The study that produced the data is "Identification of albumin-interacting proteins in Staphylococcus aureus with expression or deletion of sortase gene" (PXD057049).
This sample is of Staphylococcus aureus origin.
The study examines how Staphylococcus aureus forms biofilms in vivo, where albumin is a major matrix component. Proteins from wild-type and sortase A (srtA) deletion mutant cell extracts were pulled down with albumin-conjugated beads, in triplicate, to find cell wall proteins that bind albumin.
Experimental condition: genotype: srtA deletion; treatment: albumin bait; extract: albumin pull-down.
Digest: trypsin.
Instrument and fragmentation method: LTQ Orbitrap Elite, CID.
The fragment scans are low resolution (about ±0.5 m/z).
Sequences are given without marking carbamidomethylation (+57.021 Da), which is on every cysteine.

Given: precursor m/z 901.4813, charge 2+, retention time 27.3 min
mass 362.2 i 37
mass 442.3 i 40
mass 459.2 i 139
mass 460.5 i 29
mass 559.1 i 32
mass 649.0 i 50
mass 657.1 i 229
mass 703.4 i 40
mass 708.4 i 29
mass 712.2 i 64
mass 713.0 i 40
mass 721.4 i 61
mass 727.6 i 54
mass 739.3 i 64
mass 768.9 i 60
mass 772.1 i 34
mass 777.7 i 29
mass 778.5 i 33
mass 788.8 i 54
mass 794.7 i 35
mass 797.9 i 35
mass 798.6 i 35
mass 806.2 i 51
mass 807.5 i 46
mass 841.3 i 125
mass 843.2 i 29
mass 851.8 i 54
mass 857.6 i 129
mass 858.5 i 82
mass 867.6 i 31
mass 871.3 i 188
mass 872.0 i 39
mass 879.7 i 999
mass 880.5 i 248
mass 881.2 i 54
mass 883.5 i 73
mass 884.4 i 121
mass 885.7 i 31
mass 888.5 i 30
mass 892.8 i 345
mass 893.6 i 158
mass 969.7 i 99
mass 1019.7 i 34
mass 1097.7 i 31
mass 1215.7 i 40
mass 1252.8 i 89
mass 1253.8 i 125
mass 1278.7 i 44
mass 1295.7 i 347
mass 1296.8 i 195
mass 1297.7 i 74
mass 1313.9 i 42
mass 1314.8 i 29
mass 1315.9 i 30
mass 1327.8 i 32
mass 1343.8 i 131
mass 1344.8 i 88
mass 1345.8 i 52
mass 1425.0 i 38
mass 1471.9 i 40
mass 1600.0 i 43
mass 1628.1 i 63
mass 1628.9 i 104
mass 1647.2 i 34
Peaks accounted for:
m/z 459.2: y(4)
m/z 857.6: y(7) +LRE
m/z 1215.7: y(10) +TQE
m/z 657.1: y(11)²⁺ +P
m/z 777.7: y(13)²⁺ +IQ
m/z 362.2: b(3) +TFI
m/z 1343.8: b(11)
m/z 1471.9: b(12) +Q
m/z 1628.1: b(14) +GV
m/z 442.3: y(4)-NH3
m/z 969.7: y(8)-NH3
m/z 1097.7: y(9)-NH3
m/z 1295.7: y(11)-NH3
m/z 798.6: b(7)-H2O
m/z 1315.9: a(11)
m/z 1600.0: a(14)
m/z 892.8: precursor-H2O²⁺
m/z 858.5: y(7) iso1
m/z 1296.8: y(11)-NH3 iso1
m/z 1344.8: b(11) iso1
Sequence: TFIQPTQELREQGVR, probability 99%
PTMs: none; Calculated monoisotopic mass: 1800.9482 Da; Precursor error: -0.1 ppm; Backbone bonds with an ion: 8 of 14; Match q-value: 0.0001; Taxon: Staphylococcus aureus; Observed mass: 1800.948 Da; Stretches of unproven order: T1-F2, T6-E8, L9-E11, G13-V14